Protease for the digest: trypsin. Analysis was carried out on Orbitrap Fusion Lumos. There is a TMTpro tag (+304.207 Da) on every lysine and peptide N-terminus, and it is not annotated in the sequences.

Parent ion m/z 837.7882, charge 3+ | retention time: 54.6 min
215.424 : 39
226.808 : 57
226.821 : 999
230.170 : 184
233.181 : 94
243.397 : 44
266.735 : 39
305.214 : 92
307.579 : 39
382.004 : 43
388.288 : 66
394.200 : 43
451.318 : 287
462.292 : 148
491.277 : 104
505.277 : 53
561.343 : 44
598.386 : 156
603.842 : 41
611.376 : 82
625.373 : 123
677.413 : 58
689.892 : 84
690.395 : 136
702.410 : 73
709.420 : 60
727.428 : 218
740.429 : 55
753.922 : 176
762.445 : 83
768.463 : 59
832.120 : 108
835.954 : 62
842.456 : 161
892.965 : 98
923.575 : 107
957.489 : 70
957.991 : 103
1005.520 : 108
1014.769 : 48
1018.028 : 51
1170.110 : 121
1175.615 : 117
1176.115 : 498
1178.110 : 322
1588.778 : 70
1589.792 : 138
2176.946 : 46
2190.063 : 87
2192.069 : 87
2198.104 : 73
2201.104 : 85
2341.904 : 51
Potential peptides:
1. GEKPTQEQYDEFK	high
PTMs: only the fixed ones; Molecular formula: C94[13C]21H178N20[15N]6O35; Calculated monoisotopic mass: 2510.3475 Da; Error: -1.9 ppm; Explained intensity: 37%; Backbone bonds with an ion: 10 of 12; Termini: one end was not made by the enzyme; Order not shown by the fragments: G1-E2, P4-T5
Labelled peaks:
| m/z | ion |
|---|---|
| 451.318 | y1 |
| 598.386 | y2 |
| 727.428 | y3 |
| 842.456 | y4 |
| 1005.520 | y5 |
| 1588.778 | y10 |
| 491.277 | b2 |
| 923.575 | b3 |
| 462.292 | b3 2+ |
| 561.343 | b5 2+ |
| 625.373 | b6 2+ |
| 689.892 | b7 2+ |
| 753.922 | b8 2+ |
| 892.965 | b10 2+ |
| 957.489 | b11 2+ |
| 709.420 | y3-H2O |
| 305.214 | cleaved tag |
| 690.395 | b7 2+ isotope |
| 957.991 | b11 2+ isotope |